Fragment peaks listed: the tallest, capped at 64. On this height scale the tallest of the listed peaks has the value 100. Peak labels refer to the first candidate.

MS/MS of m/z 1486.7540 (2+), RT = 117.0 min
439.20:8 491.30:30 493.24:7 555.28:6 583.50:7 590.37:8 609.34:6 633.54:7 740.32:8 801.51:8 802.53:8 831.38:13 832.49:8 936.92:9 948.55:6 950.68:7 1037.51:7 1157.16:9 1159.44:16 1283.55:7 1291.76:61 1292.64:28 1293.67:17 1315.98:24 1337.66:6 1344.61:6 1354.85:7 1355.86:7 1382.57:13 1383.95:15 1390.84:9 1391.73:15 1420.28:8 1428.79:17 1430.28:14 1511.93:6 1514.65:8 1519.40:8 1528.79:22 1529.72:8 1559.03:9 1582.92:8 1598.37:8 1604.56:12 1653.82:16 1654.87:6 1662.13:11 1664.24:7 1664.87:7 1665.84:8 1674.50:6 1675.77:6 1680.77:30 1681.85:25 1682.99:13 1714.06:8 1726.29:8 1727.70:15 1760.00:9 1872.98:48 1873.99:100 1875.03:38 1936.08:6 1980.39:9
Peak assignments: 491.30 = y4, 590.37 = y5, 831.38 = y7, 1291.76 = y11, 1390.84 = y12, 1872.98 = y16, 936.92 = y16++, 1315.98 = y23++, 1430.28 = y25++, 1582.92 = b14, 439.20 = b4-NH3, 740.32 = b7-NH3, 1428.79 = b13-NH3, 1664.87 = b15-NH3, 1653.82 = a15, 832.49 = y7 isotope, 1292.64 = y11 isotope, 1665.84 = b15-NH3 isotope
Leading candidate: LNDLN[+0.9840]SVLVMPTFHVPFTDLQVPSC[+57.0215]K (confidence 55%); or LN[+0.9840]DLNSVLVMPTFHVPFTDLQVPSC[+57.0215]K (confidence 15%); or none of these (confidence 30%)
The fragments leave the site open.

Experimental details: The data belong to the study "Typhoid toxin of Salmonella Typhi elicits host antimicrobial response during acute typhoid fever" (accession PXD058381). Material from Homo sapiens was analysed. Conditions of this sample: material: blood plasma, immunodepleted of 14 abundant proteins. Proteins were digested with trypsin. The spectra come from LTQ Orbitrap Elite, and fragmentation was by CID. Fragment tolerance: 0.5 m/z.